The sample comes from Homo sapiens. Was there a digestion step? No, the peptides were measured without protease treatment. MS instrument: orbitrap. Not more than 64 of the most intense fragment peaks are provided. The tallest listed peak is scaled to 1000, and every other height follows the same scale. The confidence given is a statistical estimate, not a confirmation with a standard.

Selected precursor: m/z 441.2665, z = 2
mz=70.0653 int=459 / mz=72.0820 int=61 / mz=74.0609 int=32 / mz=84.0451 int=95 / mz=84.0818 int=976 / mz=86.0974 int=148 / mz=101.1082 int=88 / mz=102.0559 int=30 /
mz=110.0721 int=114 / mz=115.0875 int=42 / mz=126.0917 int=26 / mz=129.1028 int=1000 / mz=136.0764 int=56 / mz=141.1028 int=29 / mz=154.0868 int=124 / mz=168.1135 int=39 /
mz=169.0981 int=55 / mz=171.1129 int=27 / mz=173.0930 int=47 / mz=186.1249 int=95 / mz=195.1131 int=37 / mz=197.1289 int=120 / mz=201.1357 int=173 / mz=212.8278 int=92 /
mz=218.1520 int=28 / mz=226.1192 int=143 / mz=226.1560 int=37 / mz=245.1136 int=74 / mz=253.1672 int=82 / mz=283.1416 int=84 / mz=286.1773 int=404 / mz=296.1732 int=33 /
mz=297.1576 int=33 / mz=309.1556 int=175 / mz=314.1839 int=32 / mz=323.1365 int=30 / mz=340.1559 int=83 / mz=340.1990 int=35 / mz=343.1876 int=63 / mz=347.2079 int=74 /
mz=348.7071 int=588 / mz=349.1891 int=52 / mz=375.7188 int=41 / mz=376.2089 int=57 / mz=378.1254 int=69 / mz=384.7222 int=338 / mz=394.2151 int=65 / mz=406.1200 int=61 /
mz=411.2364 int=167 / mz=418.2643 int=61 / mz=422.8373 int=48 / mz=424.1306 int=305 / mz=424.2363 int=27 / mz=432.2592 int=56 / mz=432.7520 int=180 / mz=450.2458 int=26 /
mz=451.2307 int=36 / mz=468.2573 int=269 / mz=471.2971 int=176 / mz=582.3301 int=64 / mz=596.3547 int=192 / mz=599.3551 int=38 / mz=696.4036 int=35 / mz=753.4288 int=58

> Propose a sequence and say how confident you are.
  KGPQGKPGL (near certain)

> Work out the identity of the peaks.
m/z 84.0818: immonium K-NH3
m/z 348.7071: y7^2
m/z 70.0653: immonium P
m/z 286.1773: y3
m/z 468.2573: b5
m/z 596.3547: b6
m/z 432.7520: parent-NH3^2
m/z 471.2971: y5
m/z 411.2364: b4
m/z 86.0974: immonium L/I
m/z 226.1192: b5-NH3^2
m/z 84.0451: immonium Q-NH3
m/z 186.1249: b2
m/z 101.1082: a1
m/z 283.1416: int GPQ
m/z 347.2079: b7^2
m/z 394.2151: b4-NH3
m/z 582.3301: y6-NH3
m/z 753.4288: y8
m/z 432.2592: parent-H2O^2
m/z 169.0981: b2-NH3
m/z 375.7188: b8^2
m/z 168.1135: b2-H2O
m/z 599.3551: y6
m/z 226.1560: int KP
m/z 451.2307: b5-NH3
m/z 696.4036: y7
m/z 340.1990: int GKPG
m/z 314.1839: int QGK
m/z 171.1129: y2-H2O
m/z 450.2458: b5-H2O

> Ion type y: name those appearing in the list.
y3, y5, y6, y7 and y8.

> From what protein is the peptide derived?
Collagen alpha-1(XI) chain (COL11A1, P12107), residues 714 to 722; number of other genes with the same peptide: 1.

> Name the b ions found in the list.
b2, b4, b5, b6, b7 and b8.